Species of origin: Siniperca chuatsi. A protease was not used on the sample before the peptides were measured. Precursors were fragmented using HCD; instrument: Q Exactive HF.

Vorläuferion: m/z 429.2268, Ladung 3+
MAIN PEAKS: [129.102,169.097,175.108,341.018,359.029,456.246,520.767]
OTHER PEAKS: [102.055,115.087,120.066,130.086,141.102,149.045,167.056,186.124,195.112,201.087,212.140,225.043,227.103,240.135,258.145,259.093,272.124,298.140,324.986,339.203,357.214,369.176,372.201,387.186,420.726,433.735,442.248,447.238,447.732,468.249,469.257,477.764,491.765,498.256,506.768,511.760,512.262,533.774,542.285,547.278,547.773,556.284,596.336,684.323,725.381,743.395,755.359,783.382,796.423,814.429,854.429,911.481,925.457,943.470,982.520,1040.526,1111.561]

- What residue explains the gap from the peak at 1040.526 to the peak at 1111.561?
  For a gap of 71.035, the match is alanine (A), with residue mass 71.037.

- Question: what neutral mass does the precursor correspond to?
  1284.659 Da; that is (m/z − 1.00728) times 3.

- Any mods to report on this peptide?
  No reportable modification.

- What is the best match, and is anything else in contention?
  KEVKEEPAEAVG - 0.99

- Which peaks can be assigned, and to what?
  {"102.055": "imm. E", "175.108": "y2", "240.135": "b2-H2O", "258.145": "b2", "272.124": "int. AEA", "298.140": "int. EPA", "339.203": "b3-H2O", "357.214": "b3", "369.176": "int. PAEA", "372.201": "b6++", "387.186": "int. KEE", "420.726": "b7++", "447.238": "b8-H2O++", "447.732": "b8-NH3++", "456.246": "b8++", "511.760": "b9-H2O++", "512.262": "b9-H2O++ isotope", "520.767": "b9++", "547.278": "b10-H2O++", "547.773": "b10-NH3++", "556.284": "b10++", "596.336": "b5-H2O", "725.381": "b6-H2O", "743.395": "b6", "911.481": "b8", "1040.526": "b9", "1111.561": "b10"}